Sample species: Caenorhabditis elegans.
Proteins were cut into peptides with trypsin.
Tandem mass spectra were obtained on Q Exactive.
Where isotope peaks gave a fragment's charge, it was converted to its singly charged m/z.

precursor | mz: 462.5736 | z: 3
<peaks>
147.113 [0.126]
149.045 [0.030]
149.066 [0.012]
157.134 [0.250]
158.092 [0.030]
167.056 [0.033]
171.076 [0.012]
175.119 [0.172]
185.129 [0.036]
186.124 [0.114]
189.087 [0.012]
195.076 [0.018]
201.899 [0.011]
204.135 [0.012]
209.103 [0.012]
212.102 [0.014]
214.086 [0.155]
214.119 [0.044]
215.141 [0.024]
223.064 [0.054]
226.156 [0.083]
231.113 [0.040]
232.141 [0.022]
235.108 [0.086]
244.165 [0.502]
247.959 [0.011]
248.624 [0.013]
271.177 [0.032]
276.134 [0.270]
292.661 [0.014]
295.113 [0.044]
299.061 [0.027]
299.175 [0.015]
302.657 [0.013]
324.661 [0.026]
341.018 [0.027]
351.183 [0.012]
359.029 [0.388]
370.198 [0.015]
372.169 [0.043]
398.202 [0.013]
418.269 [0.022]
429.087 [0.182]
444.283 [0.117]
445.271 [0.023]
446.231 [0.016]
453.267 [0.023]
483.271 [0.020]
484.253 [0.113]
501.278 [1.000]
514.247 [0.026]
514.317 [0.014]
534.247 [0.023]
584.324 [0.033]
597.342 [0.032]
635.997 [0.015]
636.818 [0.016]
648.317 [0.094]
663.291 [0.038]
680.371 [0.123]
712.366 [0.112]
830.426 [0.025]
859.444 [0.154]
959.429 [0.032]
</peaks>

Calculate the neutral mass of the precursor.
1384.699 Da, obtained as 3 × (m/z − 1.00728).

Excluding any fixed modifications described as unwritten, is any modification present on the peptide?
Negative.

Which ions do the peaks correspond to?
y1 147.11
y2 244.17
y4 446.23
y8 830.43
y9++ 484.25
b2 185.13
y2-H2O 226.16
a2 157.13
YAH internal 372.17

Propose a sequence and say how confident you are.
AIYAHAAEISDPK 0.99

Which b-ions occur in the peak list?
b2.

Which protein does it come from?
Pre-mRNA-splicing factor SYF1 (syf-1, P91175), residues 690 to 702.

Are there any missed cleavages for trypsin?
Count: 0.